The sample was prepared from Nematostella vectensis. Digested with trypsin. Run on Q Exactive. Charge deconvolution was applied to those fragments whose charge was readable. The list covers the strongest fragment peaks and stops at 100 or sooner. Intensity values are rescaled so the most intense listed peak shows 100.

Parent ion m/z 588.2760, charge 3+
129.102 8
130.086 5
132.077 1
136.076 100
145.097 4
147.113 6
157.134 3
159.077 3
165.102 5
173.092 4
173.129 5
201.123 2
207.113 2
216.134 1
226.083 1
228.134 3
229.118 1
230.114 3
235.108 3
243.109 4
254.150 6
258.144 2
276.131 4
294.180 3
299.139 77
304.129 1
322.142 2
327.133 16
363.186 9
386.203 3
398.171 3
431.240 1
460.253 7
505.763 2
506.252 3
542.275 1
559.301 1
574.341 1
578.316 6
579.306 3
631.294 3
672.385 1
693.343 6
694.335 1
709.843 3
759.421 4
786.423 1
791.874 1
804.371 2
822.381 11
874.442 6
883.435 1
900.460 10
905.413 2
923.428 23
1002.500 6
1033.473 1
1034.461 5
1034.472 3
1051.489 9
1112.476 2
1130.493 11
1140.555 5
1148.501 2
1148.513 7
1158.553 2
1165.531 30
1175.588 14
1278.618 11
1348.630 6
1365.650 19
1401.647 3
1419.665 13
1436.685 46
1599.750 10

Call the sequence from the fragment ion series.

The precursor, m/z 588.2760 with charge state 3+, has neutral mass 1761.806 Da.

y ions, from the C-terminus, starting at water plus a proton (19.018):
y1 147.113: +128.095 = K
y3 363.186: +216.073 = a gap, perhaps D + T, or E + S
y5 578.316: +215.130 = a gap, perhaps K + S
y6 693.343: +115.027 = D
y7 822.381: +129.038 = E
y8 923.428: +101.047 = T
y9 1051.489: +128.061 = Q
y10 1165.531: +114.042 = N
y11 1278.618: +113.087 = L/I
y12 1365.650: +87.032 = S
y13 1436.685: +71.035 = A
y14 1599.750: +163.065 = Y
Delta (MH+ - last y): 163.06 = Y

From the N-terminus, the b series, with one proton (1.007) as its origin:
b2 327.133: +326.126 = a gap consistent with Y + Y
b3 398.171: +71.038 = A

The steps fix YYASLNQTED[215.130][216.073]K, where a mass stands for residues that they leave open. L stands for leucine or isoleucine, which have the same mass.

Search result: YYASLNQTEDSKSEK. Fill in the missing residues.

SK weighs 215.127, for the gap of 215.130.
SE weighs 216.075, for the gap of 216.073.
Whole peptide: calculated 1761.806 Da, measured 1761.806.

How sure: 0.99
Peak assignments: y1 = 147.113, y3 = 363.186, y5 = 578.316, y6 = 693.343, y7 = 822.381, y8 = 923.428, y9 = 1051.489, y10 = 1165.531, y11 = 1278.618, y12 = 1365.650, y13 = 1436.685, y14 = 1599.750, b2 = 327.133, b3 = 398.171, y1-H2O = 129.102, y1-NH3 = 130.086, y2-H2O = 258.144, y3-H2O^2 = 173.092, y7-H2O = 804.371, y8-H2O = 905.413, y9-H2O = 1033.473, y9-NH3 = 1034.461, y10-NH3 = 1148.501, y11-NH3^2 = 631.294, y12-NH3 = 1348.630, y13-NH3 = 1419.665, y13-H2O^2 = 709.843, y14-NH3^2 = 791.874, a2 = 299.139, internal AS = 159.077, internal SL-CO = 173.129, internal SL = 201.123, internal YA-CO = 207.113, internal SK = 216.134, internal LN = 228.134, internal QT = 230.114, internal YA = 235.108, internal NQ = 243.109, internal YAS-H2O = 304.129, internal YAS = 322.142, internal ASLN = 386.203, imm. Y = 136.076